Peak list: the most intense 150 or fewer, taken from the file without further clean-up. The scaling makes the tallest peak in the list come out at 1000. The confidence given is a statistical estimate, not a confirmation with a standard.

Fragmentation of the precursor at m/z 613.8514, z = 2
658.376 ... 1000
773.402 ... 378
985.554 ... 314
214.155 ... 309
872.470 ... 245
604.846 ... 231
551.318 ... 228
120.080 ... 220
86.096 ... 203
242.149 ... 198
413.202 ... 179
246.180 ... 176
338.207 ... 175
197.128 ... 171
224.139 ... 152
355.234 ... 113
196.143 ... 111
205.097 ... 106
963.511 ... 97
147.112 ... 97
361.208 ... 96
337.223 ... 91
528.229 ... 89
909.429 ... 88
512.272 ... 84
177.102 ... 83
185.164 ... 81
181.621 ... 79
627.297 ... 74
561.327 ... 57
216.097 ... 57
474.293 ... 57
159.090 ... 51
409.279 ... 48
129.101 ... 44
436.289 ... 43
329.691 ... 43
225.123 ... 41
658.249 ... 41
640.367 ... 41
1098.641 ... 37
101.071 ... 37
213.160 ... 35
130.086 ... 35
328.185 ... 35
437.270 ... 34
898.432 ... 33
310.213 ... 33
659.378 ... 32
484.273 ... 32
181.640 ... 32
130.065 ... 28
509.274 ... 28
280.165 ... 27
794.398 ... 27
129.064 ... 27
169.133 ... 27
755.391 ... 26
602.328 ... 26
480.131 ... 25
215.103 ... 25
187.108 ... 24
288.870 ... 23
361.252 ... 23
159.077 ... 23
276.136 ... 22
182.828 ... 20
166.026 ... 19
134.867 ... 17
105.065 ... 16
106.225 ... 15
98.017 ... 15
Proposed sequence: QLLVDPSLDVK
Estimated confidence: secure
Calculated mass: 1225.6918 Da
Precursor mass error: -2.9 ppm
Intensity explained: 75%
Backbone bonds with an ion: 10 of 10
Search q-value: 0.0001
Measured neutral mass: 1225.688 Da
Explained peaks: y_1 147.112 | y_2 246.180 | y_3 361.208 | y_4 474.293 | y_5 561.327 | y_6 658.376 | y_6^2 329.691 | y_7 773.402 | y_8 872.470 | y_9 985.554 | y_10 1098.641 | b_2 242.149 | b_3 355.234 | y_1-H2O 129.101 | y_1-NH3 130.086 | y_6-H2O 640.367 | y_7-H2O 755.391 | y_9-H2O^2 484.273 | b_2-H2O 224.139 | b_2-NH3 225.123 | b_3-H2O 337.223 | b_3-NH3 338.207 | b_4-H2O 436.289 | b_4-NH3 437.270 | b_5-H2O 551.318 | b_9-H2O 963.511 | a_1 101.071 | a_2 214.155 | precursor-H2O^2 604.846 | int LV-CO 185.164 | int VD-CO 187.108 | int LV 213.160 | int VD 215.103 | int LVD 328.185 | int DPSL 413.202 | int PSLDV 512.272 | immonium L/I 86.096 | y_6 iso1 659.378

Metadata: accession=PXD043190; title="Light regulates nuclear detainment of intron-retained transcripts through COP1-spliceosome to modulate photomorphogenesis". The sample comes from Arabidopsis thaliana. The sample: genotype: DCS1 overexpression (YFP tag); treatment: immunoprecipitation bait DCS1 (YFP tag). Digested with trypsin. Tandem mass spectra were obtained on Orbitrap Fusion by means of HCD fragmentation.